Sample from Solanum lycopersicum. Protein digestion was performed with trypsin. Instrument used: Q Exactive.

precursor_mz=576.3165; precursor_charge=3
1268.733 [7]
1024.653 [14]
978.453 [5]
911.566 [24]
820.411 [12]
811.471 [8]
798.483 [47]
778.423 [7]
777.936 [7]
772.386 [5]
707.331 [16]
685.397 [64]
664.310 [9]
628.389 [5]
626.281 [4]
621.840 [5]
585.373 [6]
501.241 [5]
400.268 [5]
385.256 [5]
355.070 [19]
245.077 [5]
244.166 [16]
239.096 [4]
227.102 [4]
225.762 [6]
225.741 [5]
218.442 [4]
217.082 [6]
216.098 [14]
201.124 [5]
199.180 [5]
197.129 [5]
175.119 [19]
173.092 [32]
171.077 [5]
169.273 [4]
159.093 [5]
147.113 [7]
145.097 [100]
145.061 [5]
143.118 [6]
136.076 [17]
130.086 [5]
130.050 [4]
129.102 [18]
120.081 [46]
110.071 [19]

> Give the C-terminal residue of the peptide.
K = lysine.

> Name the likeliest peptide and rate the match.
1) TASGAADELLLGLDRPK: high

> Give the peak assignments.
129.102 → y1-18
130.086 → y1-17
145.061 → SG internal
145.097 → a2
147.113 → y1
173.092 → b2
216.098 → ASG internal
217.082 → DE-28 internal
244.166 → y2
245.077 → DE internal
400.268 → y3
685.397 → y6
777.936 → y15^2+
798.483 → y7
911.566 → y8
1024.653 → y9
1268.733 → y11

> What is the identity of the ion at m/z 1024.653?
It is y9 at m/z 1024.653: the last 9 residues (LLLGLDRPK), charge 1+.